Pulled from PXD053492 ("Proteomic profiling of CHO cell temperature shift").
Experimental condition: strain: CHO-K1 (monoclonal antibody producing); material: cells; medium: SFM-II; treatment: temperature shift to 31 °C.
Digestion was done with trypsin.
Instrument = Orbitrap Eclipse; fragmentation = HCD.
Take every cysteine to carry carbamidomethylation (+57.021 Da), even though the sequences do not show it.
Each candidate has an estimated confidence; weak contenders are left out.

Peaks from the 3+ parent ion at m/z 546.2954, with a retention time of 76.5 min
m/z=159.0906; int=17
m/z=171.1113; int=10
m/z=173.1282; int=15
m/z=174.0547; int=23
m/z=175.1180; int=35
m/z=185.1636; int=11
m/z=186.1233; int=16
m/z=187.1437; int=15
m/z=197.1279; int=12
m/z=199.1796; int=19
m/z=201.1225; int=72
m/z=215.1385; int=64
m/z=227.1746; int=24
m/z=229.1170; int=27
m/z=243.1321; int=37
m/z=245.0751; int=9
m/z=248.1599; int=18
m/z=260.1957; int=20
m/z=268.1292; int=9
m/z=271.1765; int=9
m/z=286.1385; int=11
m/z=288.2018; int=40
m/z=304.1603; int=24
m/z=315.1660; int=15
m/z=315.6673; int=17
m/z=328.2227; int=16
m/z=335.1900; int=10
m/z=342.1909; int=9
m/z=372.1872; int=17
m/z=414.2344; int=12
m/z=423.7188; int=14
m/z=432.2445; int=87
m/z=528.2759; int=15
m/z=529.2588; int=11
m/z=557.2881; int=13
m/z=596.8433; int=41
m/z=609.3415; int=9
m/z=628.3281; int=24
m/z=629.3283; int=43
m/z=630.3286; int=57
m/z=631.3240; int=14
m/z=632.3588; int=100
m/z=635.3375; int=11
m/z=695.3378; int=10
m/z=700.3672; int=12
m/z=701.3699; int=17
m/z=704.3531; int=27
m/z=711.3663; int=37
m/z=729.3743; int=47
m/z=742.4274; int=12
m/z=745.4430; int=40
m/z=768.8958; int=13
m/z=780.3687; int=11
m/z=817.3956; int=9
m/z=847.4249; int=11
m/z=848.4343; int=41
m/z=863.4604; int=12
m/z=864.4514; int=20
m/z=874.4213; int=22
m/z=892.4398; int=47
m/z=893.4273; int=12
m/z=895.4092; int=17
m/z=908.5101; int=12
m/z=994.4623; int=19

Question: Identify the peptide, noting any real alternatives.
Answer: KLEDAATYLSLPSTK - 99%

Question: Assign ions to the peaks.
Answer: y6 (632.3588); y4 (432.2445); b8 (892.4398); b7 (729.3743); y7 (745.4430); b7-H2O (711.3663); b6 (628.3281); b8-H2O (874.4213); y2 (248.1599); b5 (557.2881); y8 (908.5101); y4-H2O (414.2344); internal PST (286.1385); y3 (335.1900); internal PST-H2O (268.1292)